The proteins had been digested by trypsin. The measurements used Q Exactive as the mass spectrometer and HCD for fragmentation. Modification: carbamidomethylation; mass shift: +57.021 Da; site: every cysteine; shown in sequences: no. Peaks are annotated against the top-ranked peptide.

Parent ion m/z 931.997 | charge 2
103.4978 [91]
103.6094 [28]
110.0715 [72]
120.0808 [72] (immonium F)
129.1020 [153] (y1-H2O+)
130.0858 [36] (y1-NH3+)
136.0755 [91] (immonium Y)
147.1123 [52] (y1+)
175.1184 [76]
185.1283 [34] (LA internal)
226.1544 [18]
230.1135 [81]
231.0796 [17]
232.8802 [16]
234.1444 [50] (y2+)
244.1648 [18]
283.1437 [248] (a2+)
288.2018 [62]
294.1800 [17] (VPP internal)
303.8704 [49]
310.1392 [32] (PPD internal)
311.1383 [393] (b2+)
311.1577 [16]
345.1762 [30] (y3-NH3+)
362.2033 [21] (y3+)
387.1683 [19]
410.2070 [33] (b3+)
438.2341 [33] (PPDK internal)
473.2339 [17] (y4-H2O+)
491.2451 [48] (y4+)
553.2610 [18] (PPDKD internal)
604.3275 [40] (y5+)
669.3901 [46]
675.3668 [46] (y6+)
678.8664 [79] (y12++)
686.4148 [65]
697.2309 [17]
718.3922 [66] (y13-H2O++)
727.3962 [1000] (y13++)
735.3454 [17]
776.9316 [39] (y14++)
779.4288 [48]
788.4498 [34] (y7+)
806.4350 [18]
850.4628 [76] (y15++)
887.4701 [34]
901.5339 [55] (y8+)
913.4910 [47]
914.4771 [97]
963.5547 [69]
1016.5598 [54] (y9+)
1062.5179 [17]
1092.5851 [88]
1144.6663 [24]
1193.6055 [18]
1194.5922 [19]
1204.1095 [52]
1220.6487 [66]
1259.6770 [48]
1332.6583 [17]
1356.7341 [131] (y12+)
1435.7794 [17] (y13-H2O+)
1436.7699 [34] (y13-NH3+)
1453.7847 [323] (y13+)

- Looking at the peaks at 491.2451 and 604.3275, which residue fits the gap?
  The step is 113.0824; leucine or isoleucine (L/I) has residue mass 113.0841 and matches it.

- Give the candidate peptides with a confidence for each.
  YFVPPDKDLLALEQSK, probability 99%